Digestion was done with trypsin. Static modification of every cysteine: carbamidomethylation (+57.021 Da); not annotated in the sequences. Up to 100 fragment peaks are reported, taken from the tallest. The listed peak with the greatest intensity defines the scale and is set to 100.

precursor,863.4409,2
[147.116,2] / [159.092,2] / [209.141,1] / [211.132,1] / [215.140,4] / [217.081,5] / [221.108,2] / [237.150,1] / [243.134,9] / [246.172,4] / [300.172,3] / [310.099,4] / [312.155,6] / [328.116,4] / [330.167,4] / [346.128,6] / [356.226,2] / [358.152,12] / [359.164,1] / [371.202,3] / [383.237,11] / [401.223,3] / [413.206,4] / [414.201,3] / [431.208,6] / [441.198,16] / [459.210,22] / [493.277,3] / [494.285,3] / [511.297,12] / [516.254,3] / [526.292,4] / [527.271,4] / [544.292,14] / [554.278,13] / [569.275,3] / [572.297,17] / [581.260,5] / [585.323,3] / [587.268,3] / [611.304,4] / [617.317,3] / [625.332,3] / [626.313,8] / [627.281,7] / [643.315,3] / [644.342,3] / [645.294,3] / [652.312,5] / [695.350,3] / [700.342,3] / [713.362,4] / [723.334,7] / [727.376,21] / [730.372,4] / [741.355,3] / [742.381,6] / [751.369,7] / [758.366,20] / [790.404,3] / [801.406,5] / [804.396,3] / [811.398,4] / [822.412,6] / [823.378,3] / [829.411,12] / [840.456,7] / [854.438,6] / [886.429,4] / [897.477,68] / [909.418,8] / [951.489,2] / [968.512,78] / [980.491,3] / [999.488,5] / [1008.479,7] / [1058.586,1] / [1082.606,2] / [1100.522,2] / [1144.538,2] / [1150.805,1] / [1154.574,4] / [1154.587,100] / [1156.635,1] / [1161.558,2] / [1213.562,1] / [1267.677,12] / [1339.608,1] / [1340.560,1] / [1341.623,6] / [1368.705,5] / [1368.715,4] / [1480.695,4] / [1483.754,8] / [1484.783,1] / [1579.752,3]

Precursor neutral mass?
It is 1724.867 Da, since (m/z − 1.00728) × 2 gives that value.

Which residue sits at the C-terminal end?
The residue is lysine (K).

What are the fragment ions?
y(3) +HVK = 383.237, y(4) +Q = 511.297, y(5) +D = 626.313, y(6) +T = 727.376, y(7) +L = 840.456, y(8) +G = 897.477, y(9) +A = 968.512, y(10) +W = 1154.587, y(11) +L = 1267.677, y(12) +T = 1368.715, y(13) +D = 1483.754, y(13)++ = 742.381, b(2) +LE = 243.134, b(4) +DT = 459.210, b(5) +L = 572.297, b(6) +W = 758.366, b(7) +A = 829.411, b(8) +G = 886.429, b(13) = 1480.695, b(14) +V = 1579.752, b(14)++ = 790.404, y(9)-NH3 = 951.489, y(11)-H2O++ = 625.332, b(4)-H2O = 441.198, b(5)-H2O = 554.278, b(7)-H2O = 811.398, a(2) = 215.140, a(3) = 330.167, a(5) = 544.292, a(6) = 730.372, p-H2O++ = 854.438, int DT = 217.081, int LW = 300.172, immonium W = 159.092

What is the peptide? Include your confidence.
LEDTLWAGLTDQHVK (secure)

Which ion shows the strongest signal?
What appears at m/z 1154.587 is y(10), namely the last 10 residues (WAGLTDQHVK), charge 1+.

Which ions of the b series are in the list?
b2, b4, b5, b6, b7, b8, b13 and b14.

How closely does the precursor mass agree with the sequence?
-3.5 ppm, based on a calculated m/z of 863.4440.

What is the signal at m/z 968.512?
m/z 968.512 is assigned as y(9), that is, the last 9 residues (AGLTDQHVK), charge 1+.